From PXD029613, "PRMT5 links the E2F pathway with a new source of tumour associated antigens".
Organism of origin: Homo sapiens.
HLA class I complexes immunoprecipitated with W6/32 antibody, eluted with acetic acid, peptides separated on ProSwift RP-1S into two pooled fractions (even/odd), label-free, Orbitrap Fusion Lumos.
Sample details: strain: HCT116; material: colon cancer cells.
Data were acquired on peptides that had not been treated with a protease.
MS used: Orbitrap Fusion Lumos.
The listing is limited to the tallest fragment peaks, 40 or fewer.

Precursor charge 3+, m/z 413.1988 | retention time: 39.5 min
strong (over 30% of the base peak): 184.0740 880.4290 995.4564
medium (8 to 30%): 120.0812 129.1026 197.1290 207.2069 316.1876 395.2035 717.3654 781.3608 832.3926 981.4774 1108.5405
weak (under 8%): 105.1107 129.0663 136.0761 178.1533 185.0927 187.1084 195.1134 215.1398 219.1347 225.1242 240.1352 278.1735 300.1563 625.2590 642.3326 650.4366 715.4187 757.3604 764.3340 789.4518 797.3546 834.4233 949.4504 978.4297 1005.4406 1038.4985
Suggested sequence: ELDVRDRDGY
How sure: very high
PTMs: none; Elemental formula: C51H80N16O20; Monoisotopic mass: 1236.5735 Da; Precursor mass error: +0.9 ppm; Share of listed intensity explained: 50%; Cleavages seen: 5 of 9; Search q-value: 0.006; Source protein: Espin (ESPN, B1AK53); Taxon: Homo sapiens; Measured neutral mass: 1236.575 Da; Stretches of unproven order: D6-Y10
Fragment matches:
136.0761 → Y immonium
215.1398 → a2
225.1242 → b2-H2O
625.2590 → y5
764.3340 → y6-NH3
781.3608 → y6
880.4290 → y7
978.4297 → y8-NH3
981.4774 → b8-H2O
995.4564 → y8
1038.4985 → b9-H2O
1108.5405 → y9